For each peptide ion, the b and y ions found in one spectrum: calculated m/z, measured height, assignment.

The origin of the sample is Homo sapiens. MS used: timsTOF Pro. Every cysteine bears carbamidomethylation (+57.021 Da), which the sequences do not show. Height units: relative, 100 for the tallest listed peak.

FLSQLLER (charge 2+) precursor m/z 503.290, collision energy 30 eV
<pre>
(304.162,36) "y2+"
(348.192,37) "b3+"
(417.246,36) "y3+"
(530.330,62) "y4+"
(589.334,26) "b5+"
(658.388,43) "y5+"
(745.420,100) "y6+"
(831.461,41) "b7+"
(858.504,36) "y7+"
</pre>

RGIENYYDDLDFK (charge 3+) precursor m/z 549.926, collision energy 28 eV
<pre>
(409.208,62) "y3+"
(456.257,62) "b4+"
(570.299,57) "b5+"
(637.319,53) "y5+"
(733.363,87) "b6+"
(752.346,26) "y6+"
(915.409,100) "y7+"
</pre>

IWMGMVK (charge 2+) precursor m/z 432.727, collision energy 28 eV
<pre>
(246.181,100) "y2+"
(300.171,43) "b2+"
(434.243,81) "y4+"
(488.233,15) "b4+"
(565.284,93) "y5+"
(751.363,34) "y6+"
</pre>

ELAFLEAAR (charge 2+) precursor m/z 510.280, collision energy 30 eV
<pre>
(317.193,31) "y3+"
(446.236,30) "y4+"
(559.320,91) "y5+"
(706.388,61) "y6+"
(777.425,100) "y7+"
(890.509,31) "y8+"
</pre>

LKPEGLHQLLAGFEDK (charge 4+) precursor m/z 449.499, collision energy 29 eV
<pre>
(262.140,31) "y2+"
(391.182,89) "y3+"
(508.798,89) "b9++"
(525.303,75) "b5+"
(538.251,100) "y4+"
(595.272,96) "y5+"
(638.387,34) "b6+"
(666.309,80) "y6+"
(775.446,70) "b7+"
(777.402,47) "y14++"
(779.393,50) "y7+"
(903.505,49) "b8+"
</pre>

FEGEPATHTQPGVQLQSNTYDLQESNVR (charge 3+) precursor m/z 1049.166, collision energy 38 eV
<pre>
(435.193,41) "b8++"
(475.262,28) "y4+"
(604.305,65) "y5+"
(612.796,68) "y10++"
(631.272,32) "b6+"
(732.320,24) "b7+"
(732.363,39) "y6+"
(845.448,43) "y7+"
(860.918,69) "b16++"
(897.935,38) "y15++"
(904.434,12) "b17++"
(947.469,58) "y16++"
(960.474,34) "y8+"
(970.427,40) "b9+"
(1011.979,43) "b19++"
(1024.506,100) "y18++"
(1098.485,38) "b10+"
(1123.538,23) "y9+"
(1151.025,31) "b21++"
(1224.585,58) "y10+"
(1252.559,49) "b12+"
(1271.596,40) "b23++"
(1336.117,46) "b24++"
(1342.157,40) "y24++"
(1351.628,45) "b13+"
(1553.719,61) "y13+"
</pre>

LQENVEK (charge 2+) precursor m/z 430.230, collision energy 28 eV
<pre>
(276.155,4) "y2+"
(371.193,23) "b3+"
(375.224,42) "y3+"
(485.235,46) "b4+"
(489.267,45) "y4+"
(618.309,100) "y5+"
(746.368,45) "y6+"
</pre>

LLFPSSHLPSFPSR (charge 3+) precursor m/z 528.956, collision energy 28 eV
<pre>
(506.272,19) "y4+"
(593.304,16) "y5+"
(606.312,31) "y11++"
(679.846,33) "y12++"
(690.357,100) "y6+"
(736.388,33) "y13++"
(803.441,41) "y7+"
(1027.532,21) "y9+"
</pre>

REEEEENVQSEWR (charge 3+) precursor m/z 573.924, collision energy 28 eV
<pre>
(361.198,57) "y2+"
(401.664,76) "b6++"
(490.241,35) "y3+"
(544.236,40) "b4+"
(577.273,92) "y4+"
(673.279,88) "b5+"
(705.331,91) "y5+"
(802.321,42) "b6+"
(804.400,62) "y6+"
(916.364,100) "b7+"
(918.443,72) "y7+"
(1015.433,45) "b8+"
(1047.485,43) "y8+"
</pre>

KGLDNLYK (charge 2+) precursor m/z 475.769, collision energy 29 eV
<pre>
(299.208,82) "b3+"
(310.176,21) "y2+"
(414.235,92) "b4+"
(423.260,28) "y3+"
(528.278,100) "b5+"
(537.303,63) "y4+"
(641.362,63) "b6+"
(652.330,45) "y5+"
(765.414,23) "y6+"
(804.425,62) "b7+"
(822.436,66) "y7+"
</pre>

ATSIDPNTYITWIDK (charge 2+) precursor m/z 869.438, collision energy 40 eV
<pre>
(373.208,100) "b4+"
(488.235,47) "b5+"
(561.303,43) "y4+"
(662.351,35) "y5+"
(775.435,15) "y6+"
(938.498,26) "y7+"
(1039.546,33) "y8+"
(1153.589,5) "y9+"
(1250.642,27) "y10+"
(1365.668,45) "y11+"
(1565.785,17) "y13+"
</pre>

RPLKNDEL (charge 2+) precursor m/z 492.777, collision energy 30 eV
<pre>
(367.245,96) "b3+"
(495.340,80) "b4+"
(609.383,100) "b5+"
(618.309,38) "y5+"
(724.410,67) "b6+"
(731.393,18) "y6+"
(828.446,60) "y7+"
(853.453,92) "b7+"
</pre>